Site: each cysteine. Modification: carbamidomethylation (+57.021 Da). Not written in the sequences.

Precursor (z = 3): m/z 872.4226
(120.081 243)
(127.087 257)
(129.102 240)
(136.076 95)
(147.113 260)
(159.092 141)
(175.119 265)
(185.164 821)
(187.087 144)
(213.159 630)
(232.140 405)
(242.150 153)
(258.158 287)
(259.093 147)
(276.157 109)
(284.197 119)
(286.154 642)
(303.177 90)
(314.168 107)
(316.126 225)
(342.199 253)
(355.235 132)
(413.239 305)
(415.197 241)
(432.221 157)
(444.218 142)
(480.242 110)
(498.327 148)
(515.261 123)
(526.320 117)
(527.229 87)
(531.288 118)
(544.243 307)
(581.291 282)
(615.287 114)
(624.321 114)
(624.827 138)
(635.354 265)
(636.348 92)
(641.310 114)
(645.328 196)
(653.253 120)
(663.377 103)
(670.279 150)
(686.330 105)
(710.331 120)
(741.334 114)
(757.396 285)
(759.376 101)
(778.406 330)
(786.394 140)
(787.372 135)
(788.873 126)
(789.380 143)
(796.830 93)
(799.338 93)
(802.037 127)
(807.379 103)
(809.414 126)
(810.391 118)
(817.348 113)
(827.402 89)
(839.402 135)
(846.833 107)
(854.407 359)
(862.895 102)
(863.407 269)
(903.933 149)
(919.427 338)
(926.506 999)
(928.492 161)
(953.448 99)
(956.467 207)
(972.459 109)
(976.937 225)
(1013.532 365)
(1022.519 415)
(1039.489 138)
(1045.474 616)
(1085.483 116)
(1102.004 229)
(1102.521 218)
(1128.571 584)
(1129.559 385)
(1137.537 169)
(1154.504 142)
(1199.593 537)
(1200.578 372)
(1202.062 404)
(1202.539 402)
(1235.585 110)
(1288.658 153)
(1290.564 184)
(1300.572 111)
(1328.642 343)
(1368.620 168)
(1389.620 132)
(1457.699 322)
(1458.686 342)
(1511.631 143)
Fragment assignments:
147.11,y1+
276.16,y2+
480.24,y4+
581.29,y5+
710.33,y6+
809.41,y7+
1039.49,y9+
1154.50,y10+
1368.62,y12+
919.43,y16++
976.94,y17++
1045.47,y18++
1102.00,y19++
1137.54,y20++
1202.06,y21++
213.16,b2+
342.20,b3+
413.24,b4+
526.32,b5+
663.38,b6+
778.41,b7+
624.32,b11++
788.87,b14++
839.40,b15++
903.93,b16++
953.45,b17++
129.10,y1-H2O+
185.16,a2+
498.33,a5+
314.17,internal LEA
120.08,imm. F
624.83,b11++ M+1
789.38,b14++ M+1
Suggested sequence: VLEALHDTRPDVDDTEVETGFEK (near certain)
Theoretical neutral mass: 2614.2399 Da
Bond coverage: 16 of 22
Observed mass: 2614.246 Da

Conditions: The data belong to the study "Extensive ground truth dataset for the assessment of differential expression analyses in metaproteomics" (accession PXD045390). Enzyme used for proteolysis: trypsin. Data were collected with HCD fragmentation on Orbitrap Exploris 480.